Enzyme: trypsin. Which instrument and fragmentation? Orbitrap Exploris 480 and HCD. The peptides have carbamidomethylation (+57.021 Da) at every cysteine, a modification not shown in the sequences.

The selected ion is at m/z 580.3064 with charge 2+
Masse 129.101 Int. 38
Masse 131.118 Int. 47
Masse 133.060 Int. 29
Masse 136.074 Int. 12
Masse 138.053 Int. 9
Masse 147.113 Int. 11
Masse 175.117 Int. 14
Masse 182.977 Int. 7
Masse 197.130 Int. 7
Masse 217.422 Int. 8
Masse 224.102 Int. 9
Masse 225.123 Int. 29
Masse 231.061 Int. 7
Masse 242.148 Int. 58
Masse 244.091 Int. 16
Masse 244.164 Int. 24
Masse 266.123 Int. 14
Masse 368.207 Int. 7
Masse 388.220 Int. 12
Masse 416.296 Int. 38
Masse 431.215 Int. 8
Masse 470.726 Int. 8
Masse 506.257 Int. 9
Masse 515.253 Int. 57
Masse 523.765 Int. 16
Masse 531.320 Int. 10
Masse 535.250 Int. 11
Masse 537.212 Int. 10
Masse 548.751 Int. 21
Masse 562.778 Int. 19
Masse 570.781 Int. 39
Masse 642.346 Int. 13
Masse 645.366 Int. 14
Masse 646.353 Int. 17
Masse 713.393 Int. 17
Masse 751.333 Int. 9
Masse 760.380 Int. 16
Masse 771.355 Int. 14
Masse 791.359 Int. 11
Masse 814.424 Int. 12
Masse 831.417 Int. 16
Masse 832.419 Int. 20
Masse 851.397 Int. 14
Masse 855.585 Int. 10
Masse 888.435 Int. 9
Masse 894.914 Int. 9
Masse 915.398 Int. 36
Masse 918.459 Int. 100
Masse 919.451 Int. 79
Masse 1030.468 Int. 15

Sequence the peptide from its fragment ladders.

Neutral mass 1158.598 Da (precursor m/z 580.3064, 2+).

y ladder (C-terminus first), start = water + proton (19.018):
y1 147.113: +128.095 = K
y3 416.296: +269.183 = a gap that could be L/I + R
y4 531.320: +115.024 = D
y5 645.366: +114.046 = N
y6 760.380: +115.014 = D
y7 831.417: +71.037 = A
y8 918.459: +87.042 = S
Between the last y ion and the whole peptide (MH+): 241.15 = a gap that could be L/I + Q

For the b series, read from the N-terminus and start from a proton (1.007):
b2 242.148: +241.141 = a gap that could be L/I + Q
b? 515.253: +273.105 = a gap that could be C(+57.02) + L/I, or S + W

From these steps alone: [241.141 Da]SADND[269.183 Da]K.

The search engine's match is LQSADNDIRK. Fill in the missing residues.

LQ accounts for the 241.141 gap (calc. 241.143).
IR accounts for the 269.183 gap (calc. 269.185).
Its calculated mass is 1158.599 Da, and the precursor gives 1158.598.

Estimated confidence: 0.99
Annotated peaks:
m/z 147.11: y1
m/z 416.30: y3
m/z 531.32: y4
m/z 645.37: y5
m/z 760.38: y6
m/z 831.42: y7
m/z 918.46: y8
m/z 523.77: y9++
m/z 242.15: b2
m/z 515.25: b5
m/z 129.10: y1-H2O
m/z 225.12: b2-NH3